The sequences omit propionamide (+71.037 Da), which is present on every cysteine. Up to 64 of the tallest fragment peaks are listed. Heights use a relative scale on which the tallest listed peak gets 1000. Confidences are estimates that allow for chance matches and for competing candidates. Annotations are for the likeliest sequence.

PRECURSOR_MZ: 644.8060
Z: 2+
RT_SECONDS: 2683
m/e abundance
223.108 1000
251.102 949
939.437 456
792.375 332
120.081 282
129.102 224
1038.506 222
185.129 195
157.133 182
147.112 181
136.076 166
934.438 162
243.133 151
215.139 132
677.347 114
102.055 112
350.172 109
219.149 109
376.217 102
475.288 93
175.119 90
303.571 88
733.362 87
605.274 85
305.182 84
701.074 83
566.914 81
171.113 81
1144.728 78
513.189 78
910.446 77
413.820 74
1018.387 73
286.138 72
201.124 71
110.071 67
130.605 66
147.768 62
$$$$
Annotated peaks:
imm. F 120.08
y1-H2O 129.10
imm. Y 136.08
y1 147.11
internal-VA 171.11
y2-NH3 201.12
a2 223.11
b2 251.10
internal-DVA 286.14
y3 305.18
b3 350.17
y4 376.22
y5 475.29
y7 677.35
y8 792.38
y9 939.44
y10 1038.51
Top candidate: SYVFDSDVASAK
Confidence in the match: high
Molecular formula: C57H85N13O21 | Calculated mass: 1287.5983 Da | Explained intensity: 68% | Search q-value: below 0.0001 | From protein: Leucine-rich PPR motif-containing protein, mitochondrial (LRPPRC, A0AAA9SR44) | Location: 1337-1348 | Taxon: Bos taurus | Observed mass: 1287.597 Da | Residues the ladder does not order: S1-Y2, S6-D7, S10-A11

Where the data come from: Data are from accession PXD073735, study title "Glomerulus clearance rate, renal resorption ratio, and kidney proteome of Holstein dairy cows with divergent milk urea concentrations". Organism of origin: Bos taurus. Sample conditions: strain: German Holstein; material: kidney cortex and medulla; medium: total mixed ration, 15% crude protein. Digestion was done with trypsin. Analysis was carried out on Q Exactive HF.